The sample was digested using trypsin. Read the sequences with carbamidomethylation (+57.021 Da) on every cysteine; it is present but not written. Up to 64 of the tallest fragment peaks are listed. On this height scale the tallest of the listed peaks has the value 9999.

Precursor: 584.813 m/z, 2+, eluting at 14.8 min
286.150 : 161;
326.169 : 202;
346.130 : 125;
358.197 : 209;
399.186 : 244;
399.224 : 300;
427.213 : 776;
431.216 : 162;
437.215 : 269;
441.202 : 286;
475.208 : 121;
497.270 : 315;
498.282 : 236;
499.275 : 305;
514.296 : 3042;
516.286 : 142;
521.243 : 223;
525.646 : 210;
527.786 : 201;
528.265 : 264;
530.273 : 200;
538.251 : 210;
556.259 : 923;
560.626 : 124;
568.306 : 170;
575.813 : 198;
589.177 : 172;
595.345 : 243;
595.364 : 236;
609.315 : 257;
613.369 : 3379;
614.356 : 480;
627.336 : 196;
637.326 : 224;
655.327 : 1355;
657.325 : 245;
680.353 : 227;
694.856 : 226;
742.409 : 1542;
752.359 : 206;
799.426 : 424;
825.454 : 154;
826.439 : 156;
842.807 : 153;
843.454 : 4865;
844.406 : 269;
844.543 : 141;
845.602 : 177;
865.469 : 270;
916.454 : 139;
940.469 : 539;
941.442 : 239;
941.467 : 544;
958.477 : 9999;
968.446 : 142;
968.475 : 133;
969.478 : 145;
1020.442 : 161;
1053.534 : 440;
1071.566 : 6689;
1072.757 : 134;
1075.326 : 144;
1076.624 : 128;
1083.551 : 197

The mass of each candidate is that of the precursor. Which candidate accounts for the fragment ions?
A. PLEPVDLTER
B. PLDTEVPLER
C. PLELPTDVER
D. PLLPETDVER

B (PLDTEVPLER).

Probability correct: 0.99
Peak identities: 286.150 y2-18, 326.169 b3, 399.224 a4, 427.213 b4, 497.270 y4-17, 514.296 y4, 528.265 a5, 538.251 b5-18, 556.259 b5, 575.813 precursor-18^2, 613.369 y5, 627.336 a6, 637.326 b6-18, 655.327 b6, 742.409 y6, 825.454 y7-18, 826.439 y7-17, 843.454 y7, 865.469 b8, 940.469 y8-18, 941.467 y8-17, 958.477 y8, 1071.566 y9